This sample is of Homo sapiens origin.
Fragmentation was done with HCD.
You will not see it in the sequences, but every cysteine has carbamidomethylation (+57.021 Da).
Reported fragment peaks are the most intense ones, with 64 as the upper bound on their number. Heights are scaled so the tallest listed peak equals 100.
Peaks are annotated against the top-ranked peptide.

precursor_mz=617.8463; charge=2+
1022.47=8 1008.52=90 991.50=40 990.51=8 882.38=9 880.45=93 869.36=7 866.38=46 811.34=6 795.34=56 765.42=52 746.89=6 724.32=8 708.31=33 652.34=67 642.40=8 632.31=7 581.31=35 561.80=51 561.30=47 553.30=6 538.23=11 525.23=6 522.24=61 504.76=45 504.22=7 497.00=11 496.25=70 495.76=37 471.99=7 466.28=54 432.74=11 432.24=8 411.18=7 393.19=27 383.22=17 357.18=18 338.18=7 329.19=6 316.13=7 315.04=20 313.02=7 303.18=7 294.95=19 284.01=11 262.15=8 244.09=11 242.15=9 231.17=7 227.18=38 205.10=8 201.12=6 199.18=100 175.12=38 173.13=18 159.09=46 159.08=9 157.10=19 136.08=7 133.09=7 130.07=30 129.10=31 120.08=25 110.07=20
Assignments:
175.12,y(1)
338.18,y(2)
466.28,y(3)
581.31,y(4)
652.34,y(5)
765.42,y(6)
383.22,y(6)^2+
880.45,y(7)
1008.52,y(8)
504.76,y(8)^2+
561.30,y(9)^2+
227.18,b(2)
990.51,y(8)-H2O
991.50,y(8)-NH3
495.76,y(8)-H2O^2+
496.25,y(8)-NH3^2+
199.18,a(2)
242.15,int LQ
244.09,int QD
357.18,int LQD
136.08,imm Y
Possible sequences:
* LLQDLADKYR (very high, 99%)
Theoretical neutral mass: 1233.6717 Da | Precursor mass error: +5.1 ppm | Intensity explained: 55% | Cleavages seen: 9 of 9 | From protein: E3 ubiquitin-protein ligase RNF135 (RNF135, Q8IUD6) | Residues: 77-86 | Measured neutral mass: 1233.678 Da | Residues the ladder does not order: none